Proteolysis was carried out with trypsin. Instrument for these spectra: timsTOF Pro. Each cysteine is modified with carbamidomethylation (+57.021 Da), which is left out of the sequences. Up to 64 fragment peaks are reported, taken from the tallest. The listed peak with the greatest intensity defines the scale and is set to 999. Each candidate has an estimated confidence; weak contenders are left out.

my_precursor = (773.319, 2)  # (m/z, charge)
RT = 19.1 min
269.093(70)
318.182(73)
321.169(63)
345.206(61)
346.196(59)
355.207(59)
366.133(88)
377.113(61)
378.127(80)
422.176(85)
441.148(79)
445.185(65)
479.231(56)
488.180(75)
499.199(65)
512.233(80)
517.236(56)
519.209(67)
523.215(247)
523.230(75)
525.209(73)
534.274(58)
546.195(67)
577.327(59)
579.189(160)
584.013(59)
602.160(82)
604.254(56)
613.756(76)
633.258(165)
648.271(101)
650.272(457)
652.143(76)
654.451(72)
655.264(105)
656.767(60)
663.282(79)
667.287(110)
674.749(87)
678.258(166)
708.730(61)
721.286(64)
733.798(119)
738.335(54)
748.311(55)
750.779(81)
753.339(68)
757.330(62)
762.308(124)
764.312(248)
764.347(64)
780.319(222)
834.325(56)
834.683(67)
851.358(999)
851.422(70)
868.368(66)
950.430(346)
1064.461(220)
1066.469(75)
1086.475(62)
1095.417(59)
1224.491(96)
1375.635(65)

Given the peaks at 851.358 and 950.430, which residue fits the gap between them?
gap=99.072; residue=valine (V); residue mass=99.068

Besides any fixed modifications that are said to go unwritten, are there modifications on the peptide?
No, none.

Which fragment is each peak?
422.18: y3
523.22: y4
780.32: y6
851.36: y7
950.43: y8
1064.46: y9
1224.49: y10
663.28: y11^2+
633.26: y5-H2O
762.31: y6-H2O
834.33: y7-NH3
579.19: b5-NH3
678.26: b6-NH3
748.31: b7-H2O
764.31: precursor-H2O^2+
377.11: int. TCD
445.19: int. CNVA

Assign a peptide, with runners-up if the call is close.
GYTCNVAEQTCDK
Assignment confidence: firm, 99%
Also possible: none in contention

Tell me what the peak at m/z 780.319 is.
That's y6 at m/z 780.319, in other words the last 6 residues (EQTCDK), charge 1+.

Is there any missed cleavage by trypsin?
It has none.

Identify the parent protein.
Granulins domain-containing protein (GSONMT00010760001, A0A060XUM7, Oncorhynchus mykiss), residues 438 to 450; number of other genes with the same peptide: 5.

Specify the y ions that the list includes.
y3, y4, y6, y7, y8, y9, y10 and y11.